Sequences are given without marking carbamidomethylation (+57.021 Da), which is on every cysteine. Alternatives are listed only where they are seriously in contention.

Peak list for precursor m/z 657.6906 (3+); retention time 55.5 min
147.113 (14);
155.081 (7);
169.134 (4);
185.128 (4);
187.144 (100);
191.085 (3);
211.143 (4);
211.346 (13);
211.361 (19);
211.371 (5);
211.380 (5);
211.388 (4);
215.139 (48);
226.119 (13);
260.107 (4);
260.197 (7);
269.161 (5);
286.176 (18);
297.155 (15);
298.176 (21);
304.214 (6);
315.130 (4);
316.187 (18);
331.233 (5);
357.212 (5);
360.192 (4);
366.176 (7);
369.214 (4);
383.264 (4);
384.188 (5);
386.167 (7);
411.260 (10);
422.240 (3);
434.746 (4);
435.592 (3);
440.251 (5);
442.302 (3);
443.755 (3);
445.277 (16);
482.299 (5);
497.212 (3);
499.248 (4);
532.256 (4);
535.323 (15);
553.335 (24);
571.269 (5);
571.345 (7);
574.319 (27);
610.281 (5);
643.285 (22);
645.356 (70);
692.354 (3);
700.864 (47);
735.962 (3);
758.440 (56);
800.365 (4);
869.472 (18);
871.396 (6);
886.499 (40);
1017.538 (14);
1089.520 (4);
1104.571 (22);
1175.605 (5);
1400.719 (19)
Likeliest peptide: TLTIAAPGAASMQLAENALK (prob. 99%)
Modifications: none
Elemental formula: C85H147N23O28S
Monoisotopic mass: 1970.0507 Da
Precursor mass error: -0.4 ppm
Share of listed intensity explained: 80%
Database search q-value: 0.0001
Species: Synechocystis sp.
Order taken from the database: T1-L2, I4-A6, P7-A9
Interpreted peaks: 147.113: y_1 | 155.081: int(PG) | 185.128: int(IA) | 187.144: a_2 | 215.139: b_2 | 226.119: int(APG) | 260.107: int(MQ) | 260.197: y_2 | 286.176: int(TIA) | 297.155: int(AAPG) | 298.176: b_3-18 | 315.130: int(AEN) | 316.187: b_3 | 331.233: y_3 | 357.212: int(TIAA) | 384.188: int(PGAAS) | 386.167: int(AENA) | 411.260: b_4-18 | 434.746: y_8-18^2 | 443.755: y_8^2 | 445.277: y_4 | 482.299: b_5-18 | 553.335: b_6-18 | 571.345: b_6 | 574.319: y_5 | 645.356: y_6 | 692.354: y_14-17^2 | 700.864: y_14^2 | 758.440: y_7 | 869.472: y_8-17 | 886.499: y_8 | 1017.538: y_9 | 1104.571: y_10 | 1175.605: y_11 | 1400.719: y_14

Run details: Origin (species): Synechocystis sp. PCC 6803 substr. GT-I. Sample details: strain: PCC 6803 substrain GT-I; material: cells; medium: BG-11; setting: turbidostat photobioreactor, artificial day-night light regime, 7% CO2. Digestion of the proteins employed trypsin. Which instrument and fragmentation? Q Exactive HF and HCD.